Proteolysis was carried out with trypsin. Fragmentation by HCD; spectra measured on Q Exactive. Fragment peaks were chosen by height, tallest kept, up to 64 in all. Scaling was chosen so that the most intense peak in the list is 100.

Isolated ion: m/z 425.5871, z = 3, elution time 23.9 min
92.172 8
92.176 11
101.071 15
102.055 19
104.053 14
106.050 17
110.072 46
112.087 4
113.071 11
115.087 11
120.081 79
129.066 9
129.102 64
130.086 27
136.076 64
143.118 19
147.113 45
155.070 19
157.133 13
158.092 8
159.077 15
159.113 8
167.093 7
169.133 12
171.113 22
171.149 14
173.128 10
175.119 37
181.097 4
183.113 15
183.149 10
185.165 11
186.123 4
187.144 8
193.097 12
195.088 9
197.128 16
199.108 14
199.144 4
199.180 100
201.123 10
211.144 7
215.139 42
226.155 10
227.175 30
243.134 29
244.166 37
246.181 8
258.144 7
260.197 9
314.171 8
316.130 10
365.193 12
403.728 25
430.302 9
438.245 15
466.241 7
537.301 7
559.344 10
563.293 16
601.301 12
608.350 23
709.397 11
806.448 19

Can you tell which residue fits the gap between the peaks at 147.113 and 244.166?
A residue mass of 97.053, that of proline (P), matches the observed gap of 97.053.

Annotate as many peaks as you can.
102.055 = E immonium; 110.072 = H immonium; 129.102 = y1-H2O; 130.086 = y1-NH3; 147.113 = y1; 199.180 = a2; 226.155 = y2-H2O; 227.175 = b2; 244.166 = y2; 365.193 = internal GLGH; 403.728 = y8(2+); 438.245 = y4; 563.293 = internal PTGLGH; 608.350 = y6; 709.397 = y7; 806.448 = y8

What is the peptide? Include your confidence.
LIIEPTGLGHPK
Conf.: 0.99
Runners-up: none close

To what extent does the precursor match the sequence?
The expected m/z is 425.5871, making the error 0.0 ppm.

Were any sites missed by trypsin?
Missed cleavages: none.

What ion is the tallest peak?
m/z 199.180, ion a2, the first 2 residues (LI), charge 1+, minus CO.

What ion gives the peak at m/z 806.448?
m/z 806.448 corresponds to y8, i.e. the last 8 residues (PTGLGHPK), charge 1+.